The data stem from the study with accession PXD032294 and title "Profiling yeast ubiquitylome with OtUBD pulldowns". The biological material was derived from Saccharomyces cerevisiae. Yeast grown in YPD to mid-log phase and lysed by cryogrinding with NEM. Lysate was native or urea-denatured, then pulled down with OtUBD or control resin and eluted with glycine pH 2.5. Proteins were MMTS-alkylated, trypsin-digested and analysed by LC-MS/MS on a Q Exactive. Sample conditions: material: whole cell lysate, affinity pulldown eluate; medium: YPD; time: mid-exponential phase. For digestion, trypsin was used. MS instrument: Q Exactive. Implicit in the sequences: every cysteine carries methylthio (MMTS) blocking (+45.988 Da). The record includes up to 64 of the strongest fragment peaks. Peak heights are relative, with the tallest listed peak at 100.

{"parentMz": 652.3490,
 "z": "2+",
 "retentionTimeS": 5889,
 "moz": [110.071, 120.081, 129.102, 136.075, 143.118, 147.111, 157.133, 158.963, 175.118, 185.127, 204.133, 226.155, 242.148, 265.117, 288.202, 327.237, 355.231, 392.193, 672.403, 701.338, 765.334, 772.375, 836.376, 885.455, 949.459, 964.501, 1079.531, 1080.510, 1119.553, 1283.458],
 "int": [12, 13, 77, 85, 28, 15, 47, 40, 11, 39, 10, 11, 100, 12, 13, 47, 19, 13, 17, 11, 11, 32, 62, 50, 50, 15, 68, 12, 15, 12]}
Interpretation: IAGILADEM[+15.9949]GLGK
Confidence: 0.99
Elemental formula: C56H98N14O19S | Calculated mass: 1302.6853 Da | Precursor mass error: -1.4 ppm | Intensity explained: 62% | Bonds covered: 7 of 12 | Protein: ISWI chromatin-remodeling complex ATPase ISW1 (ISW1, P38144) | Location: 215-227 | Organism: Saccharomyces cerevisiae | Order not fixed by the main ion series: I1-A2, D7-L11
Ions assigned: {"b3": 242.148, "y1-18": 129.102, "y8": 836.376, "y9-64": 885.455, "y9": 949.459, "a4": 327.237, "a2": 157.133, "b2": 185.127, "y8-64": 772.375, "b4": 355.231, "y11": 1119.553, "y1": 147.111, "y7": 765.334, "y7-64": 701.338, "y2": 204.133}